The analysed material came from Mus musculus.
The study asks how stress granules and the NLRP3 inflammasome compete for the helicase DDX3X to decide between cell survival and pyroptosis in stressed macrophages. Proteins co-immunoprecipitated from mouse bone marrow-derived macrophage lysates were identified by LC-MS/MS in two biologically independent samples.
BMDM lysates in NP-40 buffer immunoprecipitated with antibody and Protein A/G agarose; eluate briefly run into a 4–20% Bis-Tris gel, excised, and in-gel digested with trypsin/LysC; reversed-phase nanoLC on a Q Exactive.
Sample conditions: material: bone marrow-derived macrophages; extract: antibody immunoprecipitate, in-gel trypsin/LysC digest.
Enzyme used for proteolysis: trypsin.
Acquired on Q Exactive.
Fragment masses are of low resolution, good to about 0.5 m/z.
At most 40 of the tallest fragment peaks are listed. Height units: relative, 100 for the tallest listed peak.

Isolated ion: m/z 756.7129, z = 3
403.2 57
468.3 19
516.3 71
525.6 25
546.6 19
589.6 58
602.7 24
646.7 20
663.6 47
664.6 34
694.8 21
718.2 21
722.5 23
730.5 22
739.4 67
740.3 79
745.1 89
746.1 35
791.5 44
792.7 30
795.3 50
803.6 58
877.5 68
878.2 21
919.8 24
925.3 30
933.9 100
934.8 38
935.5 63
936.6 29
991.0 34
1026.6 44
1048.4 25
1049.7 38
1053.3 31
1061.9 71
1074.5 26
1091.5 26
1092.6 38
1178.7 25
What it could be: {"QVGFC(+57.02)AQWSLDNLFLKEGR": 0.90}
Modified residues: carbamidomethylation on C5
Formula: C102H154N28O29S
Theoretical neutral mass: 2267.1157 Da
Share of listed intensity explained: 23%
Bond coverage: 3 of 18
Source protein: RING finger and SPRY domain-containing protein 1 (Rspry1, Q8BVR6)
Stretches of unproven order: Q1-A6, W8-L10, D11-R19
Peak labels: y9 at 1091.5, y9++ at 546.6, y12++ at 739.4, y13++ at 803.6, b7 at 791.5, b10++ at 589.6, y9-NH3 at 1074.5, y12-H2O++ at 730.5, b12-H2O++ at 694.8, y10++ or y5 at 602.7, b11++ or y11++ at 646.7